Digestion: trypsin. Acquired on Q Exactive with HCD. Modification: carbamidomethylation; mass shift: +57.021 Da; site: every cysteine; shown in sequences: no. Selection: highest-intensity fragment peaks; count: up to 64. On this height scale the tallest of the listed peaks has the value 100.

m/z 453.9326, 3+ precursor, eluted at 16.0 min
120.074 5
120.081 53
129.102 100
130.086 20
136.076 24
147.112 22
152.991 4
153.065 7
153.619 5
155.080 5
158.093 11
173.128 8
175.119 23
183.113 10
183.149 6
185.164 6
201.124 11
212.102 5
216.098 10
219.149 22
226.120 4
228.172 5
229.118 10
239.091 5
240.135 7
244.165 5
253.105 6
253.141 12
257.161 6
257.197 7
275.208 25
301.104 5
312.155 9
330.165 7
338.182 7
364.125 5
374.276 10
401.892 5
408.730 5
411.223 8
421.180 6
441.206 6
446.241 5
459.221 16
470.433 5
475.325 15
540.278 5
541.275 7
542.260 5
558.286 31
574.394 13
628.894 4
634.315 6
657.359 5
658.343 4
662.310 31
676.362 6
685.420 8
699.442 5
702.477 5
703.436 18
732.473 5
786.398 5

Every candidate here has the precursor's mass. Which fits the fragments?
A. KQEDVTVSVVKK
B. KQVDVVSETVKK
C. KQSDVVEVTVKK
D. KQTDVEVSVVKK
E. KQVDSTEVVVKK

C

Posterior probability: 99%
Peak labels: [(129.102, "y1-H2O"), (120.081, "b2-H2O 2+"), (558.286, "b5"), (275.208, "y2"), (147.112, "y1"), (130.086, "y1-NH3"), (703.436, "y6"), (459.221, "b4"), (475.325, "y4"), (574.394, "y5"), (374.276, "y3"), (312.155, "internal EVT-H2O"), (685.420, "y6-H2O"), (330.165, "internal EVT"), (257.197, "y2-H2O"), (240.135, "b2-NH3"), (441.206, "b4-H2O"), (257.161, "b2"), (786.398, "b7"), (540.278, "b5-H2O"), (657.359, "b6")]